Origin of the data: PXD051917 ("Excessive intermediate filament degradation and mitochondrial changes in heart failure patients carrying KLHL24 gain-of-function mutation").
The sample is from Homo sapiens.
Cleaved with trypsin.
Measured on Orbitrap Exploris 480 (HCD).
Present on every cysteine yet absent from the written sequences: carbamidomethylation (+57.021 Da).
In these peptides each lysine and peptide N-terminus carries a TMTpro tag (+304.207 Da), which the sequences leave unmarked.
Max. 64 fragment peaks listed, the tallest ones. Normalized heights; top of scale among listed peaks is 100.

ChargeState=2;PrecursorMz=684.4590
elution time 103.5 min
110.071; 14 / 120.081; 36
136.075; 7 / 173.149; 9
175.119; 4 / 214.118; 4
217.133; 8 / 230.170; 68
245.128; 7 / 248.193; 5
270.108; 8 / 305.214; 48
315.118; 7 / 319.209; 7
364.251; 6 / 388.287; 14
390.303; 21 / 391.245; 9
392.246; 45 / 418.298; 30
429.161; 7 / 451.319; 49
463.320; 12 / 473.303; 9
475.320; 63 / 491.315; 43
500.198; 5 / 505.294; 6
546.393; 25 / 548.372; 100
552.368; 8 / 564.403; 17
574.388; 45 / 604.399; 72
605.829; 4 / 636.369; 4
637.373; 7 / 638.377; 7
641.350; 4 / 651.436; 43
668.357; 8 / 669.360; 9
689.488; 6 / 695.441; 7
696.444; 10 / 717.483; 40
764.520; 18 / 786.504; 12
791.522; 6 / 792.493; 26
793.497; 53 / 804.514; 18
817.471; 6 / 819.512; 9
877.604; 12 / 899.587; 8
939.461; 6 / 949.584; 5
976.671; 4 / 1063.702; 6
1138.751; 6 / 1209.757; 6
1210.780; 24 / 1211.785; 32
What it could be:
1) SVLISLK: good
2) SVIISIK: speculative
The I/L forms fit the peaks equally well.
Chemical formula: C51[13C]14H116N10[15N]4O16
Calculated mass: 1366.9045 Da
Error: -0.8 ppm
Matched intensity: 40%
Bonds covered: 6 of 6
Marked peaks for the first candidate: 305.214 [cleaved tag] | 364.251 [a1] | 392.246 [b1] | 451.319 [y1] | 463.320 [a2] | 473.303 [b2-H2O] | 491.315 [b2] | 546.393 [y2-H2O] | 564.403 [y2] | 604.399 [b3] | 651.436 [y3] | 689.488 [a4] | 717.483 [b4] | 764.520 [y4] | 786.504 [b5-H2O] | 804.514 [b5] | 877.604 [y5] | 899.587 [b6-H2O] | 976.671 [y6]